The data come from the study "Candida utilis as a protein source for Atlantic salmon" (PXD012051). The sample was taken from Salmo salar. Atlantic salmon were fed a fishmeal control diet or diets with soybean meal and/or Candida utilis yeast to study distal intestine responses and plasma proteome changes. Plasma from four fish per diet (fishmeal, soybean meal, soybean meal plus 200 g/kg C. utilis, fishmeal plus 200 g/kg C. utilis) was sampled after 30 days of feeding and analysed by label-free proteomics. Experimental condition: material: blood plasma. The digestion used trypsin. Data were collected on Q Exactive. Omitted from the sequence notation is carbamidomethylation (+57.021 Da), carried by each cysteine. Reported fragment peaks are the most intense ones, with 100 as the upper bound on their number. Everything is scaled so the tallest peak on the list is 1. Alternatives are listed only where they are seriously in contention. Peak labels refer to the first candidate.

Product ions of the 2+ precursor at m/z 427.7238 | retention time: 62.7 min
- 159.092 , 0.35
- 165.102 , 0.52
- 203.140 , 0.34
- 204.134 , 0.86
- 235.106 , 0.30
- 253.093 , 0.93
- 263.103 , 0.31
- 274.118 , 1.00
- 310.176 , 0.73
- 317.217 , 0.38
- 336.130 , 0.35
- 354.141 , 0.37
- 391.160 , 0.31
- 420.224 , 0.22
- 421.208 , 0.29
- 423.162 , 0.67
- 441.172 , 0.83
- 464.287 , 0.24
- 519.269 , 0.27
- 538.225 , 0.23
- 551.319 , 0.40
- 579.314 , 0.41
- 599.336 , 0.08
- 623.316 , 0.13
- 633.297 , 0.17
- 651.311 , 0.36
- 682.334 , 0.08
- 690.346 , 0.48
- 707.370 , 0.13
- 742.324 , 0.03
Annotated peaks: 204.134 y2; 317.217 y3; 464.287 y4; 579.314 y5; 707.370 y6; 391.160 b3; 538.225 b4; 651.311 b5; 690.346 y6-17; 633.297 b5-18; 623.316 a5
Proposed peptide: FQDFLGK
Probability: 99%
Alternatives: none found
Mods: none | Elemental formula: C41H59N9O11 | Matched intensity: 31% | Backbone bonds with an ion: 5 of 6 | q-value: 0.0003 | Protein: Serotransferrin (LOC106599563, A0A1S3R1U4) | Residues: 653-659 | Taxon: Salmo salar | Order taken from the database: G6-K7